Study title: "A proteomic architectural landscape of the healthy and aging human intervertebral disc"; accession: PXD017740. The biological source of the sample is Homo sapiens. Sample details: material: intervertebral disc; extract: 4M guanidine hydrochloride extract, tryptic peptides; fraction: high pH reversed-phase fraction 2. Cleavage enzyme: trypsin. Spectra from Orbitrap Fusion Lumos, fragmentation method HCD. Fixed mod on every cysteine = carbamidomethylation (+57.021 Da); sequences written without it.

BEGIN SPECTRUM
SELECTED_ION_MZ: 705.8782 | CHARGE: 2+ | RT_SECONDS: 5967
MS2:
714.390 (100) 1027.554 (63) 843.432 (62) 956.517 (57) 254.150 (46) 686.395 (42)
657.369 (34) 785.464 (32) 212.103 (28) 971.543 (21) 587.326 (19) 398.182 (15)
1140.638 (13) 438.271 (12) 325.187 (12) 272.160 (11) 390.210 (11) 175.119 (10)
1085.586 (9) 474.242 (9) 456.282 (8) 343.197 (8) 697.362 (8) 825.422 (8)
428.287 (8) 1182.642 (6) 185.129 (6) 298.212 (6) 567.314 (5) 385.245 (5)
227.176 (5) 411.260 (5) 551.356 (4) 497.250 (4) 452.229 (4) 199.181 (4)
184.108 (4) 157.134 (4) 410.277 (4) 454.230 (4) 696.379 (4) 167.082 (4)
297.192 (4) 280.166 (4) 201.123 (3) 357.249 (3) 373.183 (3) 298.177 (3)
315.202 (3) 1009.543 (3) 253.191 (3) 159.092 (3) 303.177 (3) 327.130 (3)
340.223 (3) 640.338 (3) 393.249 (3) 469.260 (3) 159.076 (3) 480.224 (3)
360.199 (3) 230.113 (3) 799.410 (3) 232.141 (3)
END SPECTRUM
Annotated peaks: 175.12 is y1 +R | 232.14 is y2 +G | 360.20 is y3 +Q | 474.24 is y4 +N | 587.33 is y5 +L | 686.40 is y6 +V | 785.46 is y7 +V | 971.54 is y8 +W | 1085.59 is y9 +N | 1182.64 is y10 +P | 640.34 is y11-H2O++ | 201.12 is a2 | 298.18 is a3 | 697.36 is precursor-NH3++ | 327.13 is internal DPN | 398.18 is internal PNW | 497.25 is internal PNWV | 159.09 is Imm-W
Match: IDPNWVVLNQGR
Estimated probability: 0.99
Molecular formula: C63H99N19O18 | Theoretical neutral mass: 1409.7415 Da | Explained intensity: 25% | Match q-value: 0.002 | Observed mass: 1409.742 Da | Cleavage: one end was not made by the enzyme | Residues whose order the peaks leave open: I1-D2